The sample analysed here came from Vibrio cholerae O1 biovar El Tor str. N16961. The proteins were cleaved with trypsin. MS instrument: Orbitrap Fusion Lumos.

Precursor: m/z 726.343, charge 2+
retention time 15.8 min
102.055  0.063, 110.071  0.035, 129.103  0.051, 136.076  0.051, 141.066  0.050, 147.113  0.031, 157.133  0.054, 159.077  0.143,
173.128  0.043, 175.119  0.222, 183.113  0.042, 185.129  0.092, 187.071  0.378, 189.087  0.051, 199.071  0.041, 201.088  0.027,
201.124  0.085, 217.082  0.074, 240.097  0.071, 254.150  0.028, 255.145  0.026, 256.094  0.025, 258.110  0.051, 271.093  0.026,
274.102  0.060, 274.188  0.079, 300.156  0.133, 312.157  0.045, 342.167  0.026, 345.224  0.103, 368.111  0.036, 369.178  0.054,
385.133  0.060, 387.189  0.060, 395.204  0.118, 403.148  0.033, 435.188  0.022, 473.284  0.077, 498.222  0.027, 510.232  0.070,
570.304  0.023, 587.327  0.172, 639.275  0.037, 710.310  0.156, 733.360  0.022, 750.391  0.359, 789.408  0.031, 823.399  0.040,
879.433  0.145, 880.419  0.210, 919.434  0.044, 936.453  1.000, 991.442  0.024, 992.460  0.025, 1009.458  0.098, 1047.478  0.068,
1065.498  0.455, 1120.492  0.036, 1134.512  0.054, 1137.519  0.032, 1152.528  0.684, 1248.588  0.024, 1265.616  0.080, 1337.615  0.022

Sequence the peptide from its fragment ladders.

The neutral mass calculated from the precursor m/z 726.343 and charge 2+ is 1450.671 Da.

y ladder, read from the C-terminal end, beginning with water plus a proton (19.018):
y1 175.119: +156.101 = R
y2 274.188: +99.069 = V
y3 345.224: +71.036 = A
y4 473.284: +128.060 = Q
y5 587.327: +114.043 = N
y6 750.391: +163.064 = Y
y7 879.433: +129.042 = E
y8 936.453: +57.020 = G
y9 1065.498: +129.045 = E
y10 1152.528: +87.030 = S
y11 1265.616: +113.088 = L/I
Spacing between the final y ion and MH+: 186.06 = a gap that could be W, or A + D, or E + G

The b-ion series, read from the N-terminus, with a start of 1.007 (one proton):
b ion 187.071: +186.064 = a gap that could be W, or A + D, or E + G
b ion 300.156: +113.085 = L/I
b ion 387.189: +87.033 = S

Putting the steps together: <186.064>LSEGEYNQAVR. This is not a full sequence. Leu and Ile weigh the same, so both are written L.

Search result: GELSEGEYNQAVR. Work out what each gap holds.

186.064 = GE (calculated 186.064)
Its calculated mass is 1450.669 Da, and the precursor gives 1450.671.

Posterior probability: 0.99
Fragment assignments: 936.453 is y8, 1152.528 is y10, 1065.498 is y9, 187.071 is b2, 750.391 is y6, 175.119 is y1, 587.327 is y5, 879.433 is y7, 159.077 is a2, 300.156 is b3, 345.224 is y3, 201.124 is LS internal, 1265.616 is y11, 274.188 is y2, 473.284 is y4, 217.082 is SE internal, 1047.478 is y9-H2O, 102.055 is imm. E, 274.102 is SEG internal, 387.189 is b4, 1134.512 is y10-H2O, 369.178 is b4-H2O, 189.087 is SE-CO internal, 136.076 is imm. Y, 919.434 is y8-NH3, 173.128 is LS-CO internal, 183.113 is LS-H2O internal, 199.071 is SE-H2O internal, 403.148 is SEGE internal, 498.222 is b5-H2O, 256.094 is SEG-H2O internal, 1248.588 is y11-NH3, 570.304 is y5-NH3, 733.360 is y6-NH3